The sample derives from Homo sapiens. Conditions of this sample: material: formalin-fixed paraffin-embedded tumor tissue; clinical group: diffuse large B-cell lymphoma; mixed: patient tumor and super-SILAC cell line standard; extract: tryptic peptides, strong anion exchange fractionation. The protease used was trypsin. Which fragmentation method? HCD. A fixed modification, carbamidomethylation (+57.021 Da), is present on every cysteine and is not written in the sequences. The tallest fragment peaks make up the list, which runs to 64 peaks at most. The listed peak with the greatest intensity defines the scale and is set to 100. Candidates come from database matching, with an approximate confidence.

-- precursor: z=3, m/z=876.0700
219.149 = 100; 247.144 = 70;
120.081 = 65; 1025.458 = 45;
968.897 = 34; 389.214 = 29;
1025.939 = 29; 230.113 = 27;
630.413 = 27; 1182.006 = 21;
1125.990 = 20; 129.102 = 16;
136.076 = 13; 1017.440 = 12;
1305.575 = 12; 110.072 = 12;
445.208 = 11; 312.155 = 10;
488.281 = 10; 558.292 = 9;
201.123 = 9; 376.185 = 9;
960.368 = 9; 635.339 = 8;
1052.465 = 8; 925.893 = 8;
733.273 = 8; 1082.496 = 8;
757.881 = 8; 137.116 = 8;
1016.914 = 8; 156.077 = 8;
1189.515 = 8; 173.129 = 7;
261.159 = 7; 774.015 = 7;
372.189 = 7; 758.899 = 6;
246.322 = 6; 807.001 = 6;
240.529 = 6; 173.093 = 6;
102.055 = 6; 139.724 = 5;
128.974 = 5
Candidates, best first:
- FVESILSNNTTDDHCQEFVNQK as its M+1 isotope	0.60
- FVESILSNN(+0.98)TTDDHCQEFVNQK	0.15
- FVESILSN(+0.98)NTTDDHCQEFVNQK	0.10
Protein: E3 ubiquitin-protein ligase HUWE1 (HUWE1, Q7Z6Z7) | Residues: 776-797 | Protein's organism: Homo sapiens | Precursor neutral mass: 2625.188 Da (M+1 peak)
Explained peaks for the leading candidate:
mz,ion
389.21,y3
488.28,y4
635.34,y5
1052.47,y8
968.90,y16(2+)
1025.46,y17(2+)
247.14,b2
376.19,b3
129.10,y1-18
372.19,y3-17
445.21,b4-18
558.29,b5-18
219.15,a2
173.13,int. SI-28
201.12,int. SI
102.06,imm. E
110.07,imm. H
120.08,imm. F